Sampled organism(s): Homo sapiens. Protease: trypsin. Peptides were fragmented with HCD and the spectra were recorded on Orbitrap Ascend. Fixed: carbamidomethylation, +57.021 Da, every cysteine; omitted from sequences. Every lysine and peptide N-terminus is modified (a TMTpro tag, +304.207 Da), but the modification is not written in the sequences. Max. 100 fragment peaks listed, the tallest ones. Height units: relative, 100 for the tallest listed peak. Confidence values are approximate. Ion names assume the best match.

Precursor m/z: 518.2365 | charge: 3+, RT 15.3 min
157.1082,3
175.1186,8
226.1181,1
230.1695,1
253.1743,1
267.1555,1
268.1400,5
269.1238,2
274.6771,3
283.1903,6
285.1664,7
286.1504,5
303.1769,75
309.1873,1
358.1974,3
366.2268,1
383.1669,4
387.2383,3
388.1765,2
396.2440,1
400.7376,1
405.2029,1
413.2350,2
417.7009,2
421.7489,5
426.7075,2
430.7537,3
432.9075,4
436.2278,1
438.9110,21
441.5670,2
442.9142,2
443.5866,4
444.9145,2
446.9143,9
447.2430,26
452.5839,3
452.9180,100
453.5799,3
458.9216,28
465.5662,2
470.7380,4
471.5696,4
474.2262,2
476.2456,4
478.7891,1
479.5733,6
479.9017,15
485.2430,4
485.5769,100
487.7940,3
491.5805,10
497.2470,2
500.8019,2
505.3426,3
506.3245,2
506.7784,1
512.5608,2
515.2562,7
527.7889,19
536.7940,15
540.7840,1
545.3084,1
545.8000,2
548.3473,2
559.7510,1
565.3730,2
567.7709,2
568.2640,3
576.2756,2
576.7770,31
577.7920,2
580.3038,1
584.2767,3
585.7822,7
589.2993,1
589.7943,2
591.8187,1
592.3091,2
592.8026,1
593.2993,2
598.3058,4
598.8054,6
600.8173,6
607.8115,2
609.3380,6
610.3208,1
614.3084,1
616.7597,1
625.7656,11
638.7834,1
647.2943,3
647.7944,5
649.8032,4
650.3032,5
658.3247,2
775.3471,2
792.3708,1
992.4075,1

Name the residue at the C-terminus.
Arginine, symbol R.

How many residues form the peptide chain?
Length: 9 residues.

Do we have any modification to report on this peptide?
Yes, this peptide carries phosphorylation on S3 and phosphorylation on S5.

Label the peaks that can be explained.
y1+ +R: 175.1186
y2+ +Q: 303.1769
y4+ +PD: 515.2562
b2+ +SR: 548.3473
b2++: 274.6771
b4++ +S[Phospho]R: 436.2278
b7++ +S[Phospho]PD: 625.7656
y1-H2O+: 157.1082
y2-H2O+: 285.1664
y2-NH3+: 286.1504
y4-H2O+: 497.2470
y5-H3PO4+: 584.2767
b3-H3PO4++: 309.1873
b4-H3PO4++: 387.2383
b5-H3PO4++: 470.7380
b7-H3PO4++: 576.7770
b7-H2O++: 616.7597
precursor-H3PO4+++: 485.5769
precursor-NH3+++: 512.5608

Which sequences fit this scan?
* SRS[Phospho]RS[Phospho]PDQR (0.90)
* S[Phospho]RSRS[Phospho]PDQR (0.05)